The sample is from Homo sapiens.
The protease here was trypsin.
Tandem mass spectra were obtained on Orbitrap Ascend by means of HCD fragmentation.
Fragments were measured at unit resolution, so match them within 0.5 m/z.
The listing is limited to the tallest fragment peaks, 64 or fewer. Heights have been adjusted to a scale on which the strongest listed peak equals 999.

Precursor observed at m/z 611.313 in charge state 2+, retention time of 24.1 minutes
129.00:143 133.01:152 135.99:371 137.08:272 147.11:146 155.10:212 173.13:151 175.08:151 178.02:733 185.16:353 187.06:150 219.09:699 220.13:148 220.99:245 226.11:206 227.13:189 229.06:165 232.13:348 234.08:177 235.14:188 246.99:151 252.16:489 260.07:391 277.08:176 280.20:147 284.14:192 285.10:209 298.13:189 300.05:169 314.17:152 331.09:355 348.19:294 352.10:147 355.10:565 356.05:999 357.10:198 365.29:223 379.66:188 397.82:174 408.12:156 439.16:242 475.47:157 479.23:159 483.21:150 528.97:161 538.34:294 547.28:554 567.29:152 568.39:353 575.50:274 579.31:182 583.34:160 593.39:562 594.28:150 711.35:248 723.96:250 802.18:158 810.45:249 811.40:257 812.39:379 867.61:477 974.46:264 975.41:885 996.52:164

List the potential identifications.
AGPEGTSQEIPK[+8.0142] (prob. 99%)

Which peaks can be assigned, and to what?
355.10  b4
547.28  y10 2+
252.16  y2
867.61  y8
348.19  y3-NH3
810.45  y7
711.35  b8-NH3
365.29  y3
155.10  y1
226.11  b3
235.14  y2-NH3
234.08  y2-H2O
996.52  y9
129.00  b2

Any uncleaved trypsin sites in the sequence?
None were missed.

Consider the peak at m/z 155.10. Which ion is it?
m/z 155.10 is identified as y1, representing the last residue (K), charge 1+.